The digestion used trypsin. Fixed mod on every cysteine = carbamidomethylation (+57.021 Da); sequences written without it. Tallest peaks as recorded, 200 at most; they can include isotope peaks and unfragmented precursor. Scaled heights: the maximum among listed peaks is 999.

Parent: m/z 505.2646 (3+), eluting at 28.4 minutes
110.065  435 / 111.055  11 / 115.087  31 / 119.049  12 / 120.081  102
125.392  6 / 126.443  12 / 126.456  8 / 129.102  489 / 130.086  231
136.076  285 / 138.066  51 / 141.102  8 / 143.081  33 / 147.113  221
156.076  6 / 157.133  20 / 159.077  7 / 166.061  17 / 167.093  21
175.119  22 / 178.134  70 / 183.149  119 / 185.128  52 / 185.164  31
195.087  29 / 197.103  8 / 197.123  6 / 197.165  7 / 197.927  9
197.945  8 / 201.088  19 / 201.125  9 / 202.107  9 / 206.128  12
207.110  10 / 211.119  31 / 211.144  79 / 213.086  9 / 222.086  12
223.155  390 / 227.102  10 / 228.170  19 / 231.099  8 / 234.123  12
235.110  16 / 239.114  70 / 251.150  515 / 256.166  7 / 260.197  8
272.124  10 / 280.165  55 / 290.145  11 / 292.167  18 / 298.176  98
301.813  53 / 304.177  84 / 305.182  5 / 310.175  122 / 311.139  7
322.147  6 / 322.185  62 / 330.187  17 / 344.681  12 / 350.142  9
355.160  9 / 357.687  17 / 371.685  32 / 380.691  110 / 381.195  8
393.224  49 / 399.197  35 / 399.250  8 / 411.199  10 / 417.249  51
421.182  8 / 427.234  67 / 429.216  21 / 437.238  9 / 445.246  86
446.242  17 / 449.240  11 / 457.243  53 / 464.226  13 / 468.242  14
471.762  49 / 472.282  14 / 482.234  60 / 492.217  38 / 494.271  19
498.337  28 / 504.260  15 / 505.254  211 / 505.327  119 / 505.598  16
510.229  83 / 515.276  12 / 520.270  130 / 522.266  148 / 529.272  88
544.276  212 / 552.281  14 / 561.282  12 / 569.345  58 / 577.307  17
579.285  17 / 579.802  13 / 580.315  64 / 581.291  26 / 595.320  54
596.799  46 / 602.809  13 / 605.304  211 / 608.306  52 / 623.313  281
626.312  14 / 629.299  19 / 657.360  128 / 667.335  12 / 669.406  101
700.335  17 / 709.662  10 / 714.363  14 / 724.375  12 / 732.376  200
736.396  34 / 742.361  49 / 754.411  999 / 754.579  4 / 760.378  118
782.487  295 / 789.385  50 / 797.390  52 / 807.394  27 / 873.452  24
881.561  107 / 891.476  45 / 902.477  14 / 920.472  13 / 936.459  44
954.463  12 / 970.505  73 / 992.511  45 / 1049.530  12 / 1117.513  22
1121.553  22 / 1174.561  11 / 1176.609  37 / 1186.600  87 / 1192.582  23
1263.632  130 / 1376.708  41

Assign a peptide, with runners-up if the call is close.
HLAAETHPLSFYK - 99%

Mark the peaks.
115.087: internal-AA-CO | 120.081: F immonium | 129.102: y1-H2O | 130.086: y1-NH3 | 136.076: Y immonium | 143.081: internal-AA | 147.113: y1 | 157.133: internal-LA-CO | 183.149: internal-PL-CO | 185.128: internal-LA | 201.088: internal-AE | 211.119: internal-TH-CO | 211.144: internal-PL | 213.086: internal-ET-H2O | 223.155: a2 | 231.099: internal-ET | 239.114: internal-TH | 251.150: b2 | 256.166: internal-LAA | 272.124: internal-AAE | 280.165: internal-PLS-H2O | 292.167: y2-H2O | 298.176: internal-PLS | 304.177: b3-H2O | 305.182: b3-H2O isotope | 310.175: y2 | 311.139: internal-FY | 322.185: b3 | 371.685: b7-H2O++ | 380.691: b7++ | 381.195: b7++ isotope | 393.224: b4 | 429.216: b8++ | 437.238: y7-H2O++ | 445.246: internal-PLSF | 446.242: y7++ | 457.243: y3 | 494.271: a5 | 520.270: b10-H2O++ | 522.266: b5 | 529.272: b10++ | 544.276: y4 | 552.281: y9-H2O++ | 561.282: y9++ | 595.320: a6 | 596.799: y10++ | 602.809: b11++ | 605.304: b6-H2O | 608.306: internal-PLSFY | 623.313: b6 | 657.360: y5 | 732.376: a7 | 736.396: y6-H2O | 742.361: b7-H2O | 754.411: y6 | 760.378: b7 | 873.452: y7-H2O | 891.476: y7 | 970.505: b9 | 992.511: y8 | 1121.553: y9 | 1186.600: b11-H2O | 1192.582: y10 | 1263.632: y11 | 1376.708: y12